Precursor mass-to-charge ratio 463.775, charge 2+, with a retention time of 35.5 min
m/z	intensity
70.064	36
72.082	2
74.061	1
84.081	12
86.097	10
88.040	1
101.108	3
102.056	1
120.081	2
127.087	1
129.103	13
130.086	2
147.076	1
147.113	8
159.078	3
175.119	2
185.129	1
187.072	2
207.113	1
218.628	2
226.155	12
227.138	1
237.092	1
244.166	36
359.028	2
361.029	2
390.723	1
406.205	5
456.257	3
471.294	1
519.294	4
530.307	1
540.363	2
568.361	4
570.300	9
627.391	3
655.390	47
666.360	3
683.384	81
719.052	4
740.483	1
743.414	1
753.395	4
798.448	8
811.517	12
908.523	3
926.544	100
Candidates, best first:
1. DAIRGGLPK [99%]
Modified residues: none
Chemical formula: C40H71N13O12
Explained intensity: 88%
Bond coverage: 7 of 8
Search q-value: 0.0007
Observed mass: 925.535 Da
Residues whose order the peaks leave open: none
Fragment ions: imm P 70.06, imm K-NH3 84.08, imm L/I 86.10, a(1) 88.04, imm K 101.11, y(1)-H2O 129.10, y(1)-NH3 130.09, y(1) 147.11, a(2) 159.08, int(AI) 185.13, b(2) 187.07, y(2)-H2O 226.16, y(2)-NH3 227.14, y(2) 244.17, b(8)++ 390.72, b(4) 456.26, y(5) 471.29, b(6) 570.30, y(6) 627.39, a(7) 655.39, b(7)-NH3 666.36, b(7) 683.38, y(7) 740.48, y(8) 811.52, p 926.54

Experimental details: The sample was obtained from Homo sapiens. No protease digestion was performed before the peptides were measured. Instrument of acquisition: orbitrap.